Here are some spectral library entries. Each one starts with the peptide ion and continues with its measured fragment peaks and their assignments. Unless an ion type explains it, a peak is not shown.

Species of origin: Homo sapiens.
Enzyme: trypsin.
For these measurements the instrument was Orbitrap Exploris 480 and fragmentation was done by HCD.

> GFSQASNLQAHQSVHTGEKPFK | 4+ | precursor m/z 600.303
120.081	66	F immonium
129.102	65	y1-H2O
130.087	28	y1-NH3
147.113	43	y1
177.102	100	a2
202.083	10	internal SN
205.097	29	b2
216.098	31	internal SQ
391.234	24	y3
636.663	9	y17+++
660.345	13	y18+++
688.860	12	y12-H2O++
697.861	14	y12++
733.382	18	y13++
788.408	10	y14-H2O++
788.903	12	y14-NH3++
797.406	16	y14++
806.441	16	y7
853.953	9	y15++
954.489	12	y17++
981.491	9	y18-NH3++
990.008	18	y18++
1129.602	7	y10
Posterior probability: 0.99